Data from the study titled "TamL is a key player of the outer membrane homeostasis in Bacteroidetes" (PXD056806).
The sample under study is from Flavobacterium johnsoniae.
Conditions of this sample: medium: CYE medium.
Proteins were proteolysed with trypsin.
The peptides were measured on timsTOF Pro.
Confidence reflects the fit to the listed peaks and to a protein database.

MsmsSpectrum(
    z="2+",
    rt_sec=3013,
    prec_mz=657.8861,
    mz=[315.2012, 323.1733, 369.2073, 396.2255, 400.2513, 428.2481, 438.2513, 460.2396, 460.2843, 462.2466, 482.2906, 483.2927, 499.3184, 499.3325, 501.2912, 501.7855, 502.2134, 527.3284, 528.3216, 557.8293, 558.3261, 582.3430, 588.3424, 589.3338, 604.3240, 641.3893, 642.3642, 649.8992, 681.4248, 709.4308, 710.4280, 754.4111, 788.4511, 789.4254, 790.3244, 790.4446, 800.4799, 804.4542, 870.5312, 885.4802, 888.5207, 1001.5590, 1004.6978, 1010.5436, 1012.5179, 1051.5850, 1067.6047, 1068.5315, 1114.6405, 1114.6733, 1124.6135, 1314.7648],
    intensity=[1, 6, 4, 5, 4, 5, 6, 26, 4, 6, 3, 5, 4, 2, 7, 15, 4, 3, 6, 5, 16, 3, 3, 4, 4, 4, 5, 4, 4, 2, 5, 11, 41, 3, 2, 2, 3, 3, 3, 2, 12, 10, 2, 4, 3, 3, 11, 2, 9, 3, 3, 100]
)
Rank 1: TVINVSLKPDTK
Confidence in the match: 0.50
Other possibilities: SIINVSLKPDTK (prob. 0.40)
More than one sequence is compatible with the scan.
Observed mass: 1313.758 Da
Peak labels (best match): 460.2396 [y4], 588.3424 [y5], 788.4511 [y7], 1001.5590 [y9], 501.2912 [y9^2], 1114.6405 [y10], 557.8293 [y10^2], 428.2481 [b4], 527.3284 [b5], 1067.6047 [b10], 709.4308 [b7-H2O], 1314.7648 [parent]